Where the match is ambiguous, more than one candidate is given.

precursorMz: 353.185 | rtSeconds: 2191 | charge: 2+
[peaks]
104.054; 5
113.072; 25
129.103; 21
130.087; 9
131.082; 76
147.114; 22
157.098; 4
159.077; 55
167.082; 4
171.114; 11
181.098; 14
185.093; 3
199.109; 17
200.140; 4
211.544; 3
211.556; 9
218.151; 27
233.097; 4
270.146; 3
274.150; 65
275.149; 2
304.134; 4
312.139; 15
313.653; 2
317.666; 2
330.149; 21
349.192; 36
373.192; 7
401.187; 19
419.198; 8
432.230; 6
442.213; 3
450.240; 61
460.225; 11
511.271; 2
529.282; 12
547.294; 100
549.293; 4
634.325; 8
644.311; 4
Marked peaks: {"y1 +K": 147.114, "y2 +A": 218.151, "y3 +M": 349.192, "y4 +T": 450.240, "y5 +P": 547.294, "y5^2+": 274.150, "y6 +S": 634.325, "y6^2+": 317.666, "b2 +AS": 159.077, "y1-18": 129.103, "y1-17": 130.087, "y2-18": 200.140, "y4-18": 432.230, "y5-18": 529.282, "a2": 131.082, "internal SP-28": 157.098, "internal SP-18": 167.082, "internal PT-28": 171.114, "internal PT-18": 181.098, "internal SP": 185.093, "internal PT": 199.109, "internal TM": 233.097, "internal TMA": 304.134, "internal PTM-18": 312.139, "internal PTM": 330.149, "internal PTMA": 401.187, "imm(M)": 104.054}
Ranked matches: {"ASPTMAK": 0.99}
Mods: none; Molecular formula: C29H52N8O10S; Monoisotopic mass: 704.3527 Da; Backbone bonds with an ion: 6 of 6; Neutral mass: 704.355 Da

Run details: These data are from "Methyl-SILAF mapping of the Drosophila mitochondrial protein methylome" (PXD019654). The sample analysed here came from Drosophila melanogaster. Proteins were digested with trypsin. Precursor fragmentation: HCD.